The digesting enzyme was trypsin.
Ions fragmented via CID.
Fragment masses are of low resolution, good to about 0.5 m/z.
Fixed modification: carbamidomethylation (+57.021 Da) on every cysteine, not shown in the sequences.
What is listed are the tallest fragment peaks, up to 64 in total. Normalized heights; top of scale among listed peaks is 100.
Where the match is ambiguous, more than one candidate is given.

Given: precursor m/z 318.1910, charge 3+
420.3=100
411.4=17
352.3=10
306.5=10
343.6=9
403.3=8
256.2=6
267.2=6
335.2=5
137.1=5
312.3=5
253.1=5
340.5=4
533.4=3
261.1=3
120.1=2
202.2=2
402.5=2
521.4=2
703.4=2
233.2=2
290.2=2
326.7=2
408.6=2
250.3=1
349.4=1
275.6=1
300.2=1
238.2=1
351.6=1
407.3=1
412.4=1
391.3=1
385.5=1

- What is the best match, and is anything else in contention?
  IK[Label:13C(6)15N(2)]WNFTK[Label:13C(6)15N(2)], 98%

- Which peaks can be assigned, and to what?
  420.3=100 [y6++]
411.4=17 [y6-H2O++]
352.3=10 [y5++]
306.5=10 [?]
343.6=9 [y5-H2O++ or y5-NH3++]
403.3=8 [y3+]
256.2=6 [y2+]
267.2=6 [?]
335.2=5 [?]
137.1=5 [y1-H2O+]
312.3=5 [precursor-H2O+++]
253.1=5 [?]
340.5=4 [?]
533.4=3 [b4-NH3+]
261.1=3 [?]
120.1=2 [immonium F]
202.2=2 [y3++]
402.5=2 [?]
521.4=2 [?]
703.4=2 [y5+]
233.2=2 [?]
290.2=2 [?]
326.7=2 [?]
408.6=2 [?]
250.3=1 [?]
349.4=1 [?]
275.6=1 [?]
300.2=1 [?]
238.2=1 [?]
351.6=1 [?]
407.3=1 [?]
412.4=1 [?]
391.3=1 [?]
385.5=1 [?]

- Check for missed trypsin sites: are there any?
  The peptide contains none.

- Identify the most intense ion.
  Identity of m/z 420.3: y6++ - the last 6 residues (KWNFTK), charge 2+.